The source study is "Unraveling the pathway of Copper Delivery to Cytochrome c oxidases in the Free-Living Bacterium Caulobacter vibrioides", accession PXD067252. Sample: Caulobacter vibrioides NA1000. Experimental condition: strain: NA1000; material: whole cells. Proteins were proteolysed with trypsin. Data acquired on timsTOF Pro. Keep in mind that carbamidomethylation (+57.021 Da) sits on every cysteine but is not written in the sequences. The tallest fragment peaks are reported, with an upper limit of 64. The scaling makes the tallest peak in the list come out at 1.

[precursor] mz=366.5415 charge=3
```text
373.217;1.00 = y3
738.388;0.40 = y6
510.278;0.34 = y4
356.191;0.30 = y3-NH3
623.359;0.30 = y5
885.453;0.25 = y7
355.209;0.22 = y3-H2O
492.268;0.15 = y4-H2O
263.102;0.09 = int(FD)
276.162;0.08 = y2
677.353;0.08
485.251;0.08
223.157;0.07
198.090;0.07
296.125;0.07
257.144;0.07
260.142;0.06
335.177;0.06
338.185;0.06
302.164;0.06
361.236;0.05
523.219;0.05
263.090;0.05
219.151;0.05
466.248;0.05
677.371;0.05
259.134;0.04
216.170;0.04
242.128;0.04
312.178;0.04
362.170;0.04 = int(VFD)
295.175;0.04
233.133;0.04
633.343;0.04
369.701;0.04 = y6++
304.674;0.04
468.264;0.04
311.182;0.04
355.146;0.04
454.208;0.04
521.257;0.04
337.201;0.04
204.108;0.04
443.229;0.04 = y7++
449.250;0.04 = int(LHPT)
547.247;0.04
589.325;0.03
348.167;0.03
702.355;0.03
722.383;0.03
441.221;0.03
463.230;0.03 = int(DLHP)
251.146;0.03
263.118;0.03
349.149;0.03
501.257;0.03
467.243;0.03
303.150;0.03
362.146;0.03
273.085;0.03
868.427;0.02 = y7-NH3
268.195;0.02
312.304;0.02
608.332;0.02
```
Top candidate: LVFDLHPTR
Confidence: 0.99
Lower-ranked matches: -
Matched intensity: 62%; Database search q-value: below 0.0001; Protein: Aminopeptidase N (pepN, P37893); Residues: 26-34; Measured neutral mass: 1096.603 Da